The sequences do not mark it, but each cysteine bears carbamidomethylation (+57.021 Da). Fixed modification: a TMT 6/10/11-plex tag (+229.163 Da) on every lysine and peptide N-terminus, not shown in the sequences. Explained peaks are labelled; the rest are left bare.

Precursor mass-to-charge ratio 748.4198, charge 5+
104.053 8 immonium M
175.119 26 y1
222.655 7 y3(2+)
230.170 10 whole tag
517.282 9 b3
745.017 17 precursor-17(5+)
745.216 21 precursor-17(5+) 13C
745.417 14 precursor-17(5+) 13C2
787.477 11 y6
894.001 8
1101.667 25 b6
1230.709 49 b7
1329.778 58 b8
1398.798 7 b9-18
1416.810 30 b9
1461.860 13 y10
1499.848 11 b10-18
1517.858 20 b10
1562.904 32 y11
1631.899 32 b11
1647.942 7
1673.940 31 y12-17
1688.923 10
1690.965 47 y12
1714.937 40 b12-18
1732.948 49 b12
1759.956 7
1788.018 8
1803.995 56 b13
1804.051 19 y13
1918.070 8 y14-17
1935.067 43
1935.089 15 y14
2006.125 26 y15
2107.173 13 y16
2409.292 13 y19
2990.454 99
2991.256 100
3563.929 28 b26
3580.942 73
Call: SAELNKEVSTNTAMIQTSKTEITELRR
How sure: very strong
Mods: only the fixed ones; Formula: C150[13C]12H280N41[15N]3O53S; Explained intensity: 68%; Cleavages seen: 16 of 26; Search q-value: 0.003; Protein match: Keratin, type I cytoskeletal 13 (KRT13, P13646); Protein positions: 300-326; Organism: Homo sapiens; Neutral mass: 3737.063 Da

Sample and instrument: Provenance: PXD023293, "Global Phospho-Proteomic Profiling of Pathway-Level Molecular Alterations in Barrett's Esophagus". Taxonomy: Homo sapiens. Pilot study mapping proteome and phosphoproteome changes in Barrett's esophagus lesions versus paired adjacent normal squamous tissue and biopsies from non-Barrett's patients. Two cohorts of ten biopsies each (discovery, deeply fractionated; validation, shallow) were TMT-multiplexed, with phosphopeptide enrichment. Proteins were cut into peptides with trypsin. Data acquired on Q Exactive HF-X. Multiply charged fragments may be listed at their singly charged m/z, since the data were charge-deconvoluted.